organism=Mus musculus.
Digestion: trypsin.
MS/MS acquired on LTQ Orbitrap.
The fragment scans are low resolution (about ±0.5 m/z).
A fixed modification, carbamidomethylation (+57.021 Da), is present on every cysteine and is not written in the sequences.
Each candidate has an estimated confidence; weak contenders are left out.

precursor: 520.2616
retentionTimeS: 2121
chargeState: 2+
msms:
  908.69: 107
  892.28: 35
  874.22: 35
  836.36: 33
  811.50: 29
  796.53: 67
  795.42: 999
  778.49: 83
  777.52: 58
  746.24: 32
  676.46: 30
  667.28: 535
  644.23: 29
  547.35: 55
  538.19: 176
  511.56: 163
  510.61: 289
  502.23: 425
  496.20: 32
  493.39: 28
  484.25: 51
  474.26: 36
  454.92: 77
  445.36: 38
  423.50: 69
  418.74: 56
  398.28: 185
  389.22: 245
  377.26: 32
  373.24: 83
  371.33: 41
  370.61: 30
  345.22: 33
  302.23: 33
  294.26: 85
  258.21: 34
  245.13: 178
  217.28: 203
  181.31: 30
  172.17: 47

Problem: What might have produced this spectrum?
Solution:
1. MLQEDELR(+6.02) [0.99]

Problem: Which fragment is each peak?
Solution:
m/z 181.31: y1 +R(+6.02)
m/z 294.26: y2 +L
m/z 538.19: y4 +DE
m/z 667.28: y5 +E
m/z 795.42: y6 +Q
m/z 398.28: y6++
m/z 908.69: y7 +L
m/z 454.92: y7++
m/z 245.13: b2 +ML
m/z 373.24: b3 +Q
m/z 502.23: b4 +E
m/z 746.24: b6 +DE
m/z 777.52: y6-H2O
m/z 389.22: y6-H2O++
m/z 484.25: b4-H2O
m/z 217.28: a2
m/z 345.22: a3
m/z 474.26: a4
m/z 796.53: y6 isotope

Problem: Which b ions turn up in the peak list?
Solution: b2, b3, b4 and b6.

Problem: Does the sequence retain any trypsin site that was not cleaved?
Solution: None were missed.

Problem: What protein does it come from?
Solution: ADP-ribosylation factor 5 (Arf5, P84084), residues 110 to 117.